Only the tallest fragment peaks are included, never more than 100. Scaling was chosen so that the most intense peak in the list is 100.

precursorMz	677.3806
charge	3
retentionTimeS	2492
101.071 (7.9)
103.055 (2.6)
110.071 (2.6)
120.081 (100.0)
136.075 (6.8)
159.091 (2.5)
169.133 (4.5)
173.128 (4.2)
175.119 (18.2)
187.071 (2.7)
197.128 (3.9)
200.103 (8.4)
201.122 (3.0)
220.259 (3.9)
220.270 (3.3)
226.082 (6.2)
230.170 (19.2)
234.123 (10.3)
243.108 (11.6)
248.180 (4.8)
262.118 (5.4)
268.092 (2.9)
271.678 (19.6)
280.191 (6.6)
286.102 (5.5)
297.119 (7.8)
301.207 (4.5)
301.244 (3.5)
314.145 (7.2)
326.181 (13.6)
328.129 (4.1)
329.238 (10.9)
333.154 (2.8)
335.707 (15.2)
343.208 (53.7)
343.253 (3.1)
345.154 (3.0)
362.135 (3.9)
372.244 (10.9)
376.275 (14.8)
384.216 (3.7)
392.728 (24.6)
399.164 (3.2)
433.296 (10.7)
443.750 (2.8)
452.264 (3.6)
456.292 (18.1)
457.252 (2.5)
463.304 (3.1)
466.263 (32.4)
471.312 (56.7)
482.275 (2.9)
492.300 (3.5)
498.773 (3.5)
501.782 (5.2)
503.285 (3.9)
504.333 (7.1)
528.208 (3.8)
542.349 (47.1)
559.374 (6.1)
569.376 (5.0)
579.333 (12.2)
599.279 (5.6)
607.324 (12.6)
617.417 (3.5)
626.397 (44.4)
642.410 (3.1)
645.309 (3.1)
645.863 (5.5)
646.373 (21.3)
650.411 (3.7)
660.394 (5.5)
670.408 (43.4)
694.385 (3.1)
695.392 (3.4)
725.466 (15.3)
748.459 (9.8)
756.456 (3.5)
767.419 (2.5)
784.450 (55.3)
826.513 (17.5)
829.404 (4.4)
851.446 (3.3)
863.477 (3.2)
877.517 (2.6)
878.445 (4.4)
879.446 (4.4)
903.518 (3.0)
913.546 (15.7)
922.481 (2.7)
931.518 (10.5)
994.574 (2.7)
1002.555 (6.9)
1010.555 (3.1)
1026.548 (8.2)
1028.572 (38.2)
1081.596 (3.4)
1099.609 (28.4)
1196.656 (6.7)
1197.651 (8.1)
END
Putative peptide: [TMT6plex]-AAVAQNFAN[Deamidated]STVGLIPAR
P(correct): 99%
Next best: none
Modified residues: a TMT 6/10/11-plex tag on the N-terminus and deamidation on N9
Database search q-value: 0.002
Measured neutral mass: 2029.120 Da
Assignments: Q immonium at 101.071; F immonium at 120.081; internal TV-CO at 173.128; y1 at 175.119; internal AN[Deamidated] at 187.071; internal AQ at 200.103; internal TV at 201.122; whole tag at 230.170; internal NF-CO at 234.123; internal QN at 243.108; internal NF at 262.118; b1 at 301.207; internal AQN at 314.145; y3-NH3 at 326.181; internal NFA at 333.154; y3 at 343.208; b2 at 372.244; y4 at 456.292; b3 at 471.312; b4 at 542.349; y5 at 569.376; y6 at 626.397; a5 at 642.410; b5 at 670.408; y7 at 725.466; a6 at 756.456; b6-NH3 at 767.419; b6 at 784.450; y8 at 826.513; a7 at 903.518; y9 at 913.546; b7 at 931.518; b8 at 1002.555; y10-H2O at 1010.555; y10 at 1028.572; y11-H2O at 1081.596; y11 at 1099.609

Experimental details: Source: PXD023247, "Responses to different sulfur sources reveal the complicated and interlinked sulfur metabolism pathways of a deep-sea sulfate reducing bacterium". Organism of origin: Oceanidesulfovibrio marinus. Sample conditions: run type: fraction series; strain: CS1; material: cells. Enzymatic digestion was performed using trypsin. Instrument used: Q Exactive Plus. Fragmentation used: HCD.